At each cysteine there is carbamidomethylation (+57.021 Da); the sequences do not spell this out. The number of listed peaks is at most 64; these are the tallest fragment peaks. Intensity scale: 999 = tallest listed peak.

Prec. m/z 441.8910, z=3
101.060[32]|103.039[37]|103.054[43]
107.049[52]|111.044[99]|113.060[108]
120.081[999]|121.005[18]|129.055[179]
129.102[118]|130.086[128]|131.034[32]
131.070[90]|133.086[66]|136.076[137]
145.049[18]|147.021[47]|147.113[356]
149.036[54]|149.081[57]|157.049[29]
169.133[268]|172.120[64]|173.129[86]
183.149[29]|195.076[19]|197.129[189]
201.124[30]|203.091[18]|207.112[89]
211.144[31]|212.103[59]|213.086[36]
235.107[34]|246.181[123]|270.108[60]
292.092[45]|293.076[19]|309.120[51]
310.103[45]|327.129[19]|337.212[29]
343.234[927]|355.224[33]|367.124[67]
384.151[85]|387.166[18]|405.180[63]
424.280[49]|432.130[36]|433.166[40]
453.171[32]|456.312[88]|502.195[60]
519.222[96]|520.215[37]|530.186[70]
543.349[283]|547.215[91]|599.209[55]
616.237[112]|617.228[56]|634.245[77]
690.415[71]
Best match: NPN(+0.98)GYSFSIPVK (fairly confident); or N(+0.98)PNGYSFSIPVK (doubtful)
Same sequence; the site is what is uncertain.
Molecular formula: C61H90N14O19; Calculated mass: 1322.6507 Da; Intensity explained: 75%; Bond coverage: 9 of 11; Protein: Apolipoprotein B-100 (APOB, P04114); Taxon: Homo sapiens; Precursor neutral mass: 1322.651 Da; Residues whose order the peaks leave open: N1-P2, S8-I9
Peak annotations for the leading candidate: imm. F = 120.081, y1-18 = 129.102, y1-17 = 130.086, imm. Y = 136.076, y1 = 147.113, internal-PV-28 = 169.133, y3^2+ = 172.120, internal-SI-28 = 173.129, internal-IP-28 = 183.149, b2-17 = 195.076, internal-PV = 197.129, internal-SI = 201.124, internal-SF-28 = 207.112, internal-IP = 211.144, b2 = 212.103, internal-PN(+0.98) = 213.086, internal-SF = 235.107, y2 = 246.181, internal-PN(+0.98)G = 270.108, b3-18 = 309.120, b3-17 = 310.103, b3 = 327.129, y3 = 343.234, b4-17 = 367.124, b4 = 384.151, a5 = 519.222, b5-17 = 530.186, y5 = 543.349, b5 = 547.215, b6-18 = 616.237, b6 = 634.245, y6 = 690.415

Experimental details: Derived from Homo sapiens. Conditions of this sample: material: high density lipoprotein (HDL) particles; clinical group: chronic heart failure, NYHA class IIIb; fraction: SCX salt step 10 mM; method: 2D SCX/RP LC-MS/MS, Q Exactive. Protease used: trypsin. Fragmentation method: HCD.